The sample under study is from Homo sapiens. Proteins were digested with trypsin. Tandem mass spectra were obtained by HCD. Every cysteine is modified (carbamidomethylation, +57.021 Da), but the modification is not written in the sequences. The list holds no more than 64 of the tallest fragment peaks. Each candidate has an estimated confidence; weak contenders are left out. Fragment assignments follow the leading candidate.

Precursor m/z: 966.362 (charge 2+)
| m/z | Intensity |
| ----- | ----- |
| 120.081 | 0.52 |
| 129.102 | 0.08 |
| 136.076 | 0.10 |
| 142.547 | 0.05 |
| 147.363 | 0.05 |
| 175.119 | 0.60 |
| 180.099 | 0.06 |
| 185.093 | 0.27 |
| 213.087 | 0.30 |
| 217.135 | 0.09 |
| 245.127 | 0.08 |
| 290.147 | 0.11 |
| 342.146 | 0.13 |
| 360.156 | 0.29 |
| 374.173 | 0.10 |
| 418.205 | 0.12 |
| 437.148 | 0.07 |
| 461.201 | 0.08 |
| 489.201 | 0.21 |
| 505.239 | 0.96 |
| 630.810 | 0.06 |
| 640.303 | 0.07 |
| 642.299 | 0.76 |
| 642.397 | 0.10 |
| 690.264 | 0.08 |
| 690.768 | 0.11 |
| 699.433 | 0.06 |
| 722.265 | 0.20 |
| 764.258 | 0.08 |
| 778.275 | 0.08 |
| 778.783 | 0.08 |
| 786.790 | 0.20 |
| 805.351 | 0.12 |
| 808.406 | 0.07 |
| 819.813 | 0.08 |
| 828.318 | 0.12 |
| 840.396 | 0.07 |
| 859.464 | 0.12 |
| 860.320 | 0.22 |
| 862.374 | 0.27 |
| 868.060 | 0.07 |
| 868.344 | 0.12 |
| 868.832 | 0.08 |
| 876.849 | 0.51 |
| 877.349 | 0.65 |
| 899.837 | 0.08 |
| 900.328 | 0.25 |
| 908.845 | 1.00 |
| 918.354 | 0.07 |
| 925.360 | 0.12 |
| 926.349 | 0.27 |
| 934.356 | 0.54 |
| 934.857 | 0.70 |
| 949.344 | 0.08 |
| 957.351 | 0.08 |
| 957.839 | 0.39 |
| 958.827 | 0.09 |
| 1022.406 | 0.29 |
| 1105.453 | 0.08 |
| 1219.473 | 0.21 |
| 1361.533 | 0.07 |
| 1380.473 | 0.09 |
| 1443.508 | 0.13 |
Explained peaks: {"y_1 +R": 175.119, "y_2 +D": 290.147, "y_3 +Q": 418.205, "y_4 +S": 505.239, "y_5 +H": 642.299, "y_6 +Y": 805.351, "y_7 +G": 862.374, "y_8 +C": 1022.406, "y_11 +CNM(+15.99)": 1443.508, "y_11^2": 722.265, "y_12^2 +E": 786.790, "y_13^2 +F": 860.320, "y_14^2 +P": 908.845, "b_2 +DP": 213.087, "b_3 +F": 360.156, "b_4 +E": 489.201, "y_9-64": 1105.453, "y_11-64^2": 690.264, "y_12-17^2": 778.275, "y_13-64^2": 828.318, "y_14-64^2": 876.849, "y_14-18^2": 899.837, "y_14-17^2": 900.328, "b_3-18": 342.146, "a_2": 185.093, "a_4": 461.201, "parent-64^2": 934.356, "parent-18^2": 957.351, "parent-17^2": 957.839, "internal PF-28": 217.135, "internal PF": 245.127, "internal PFE": 374.173, "internal FEC": 437.148, "F immonium": 120.081, "Y immonium": 136.076, "y_11-64^2 iso1": 690.768, "y_12-17^2 iso1": 778.783, "y_14-64^2 iso1": 877.349, "parent-64^2 iso1": 934.857}
Ranking: {"DPFECNM(+15.99)CGYHSQDR": "99%"}
Mods: oxidation on M7
Elemental formula: C77H110N24O29S3
Share of listed intensity explained: 83%
Organism: Homo sapiens
Residues the ladder does not order: C5-M7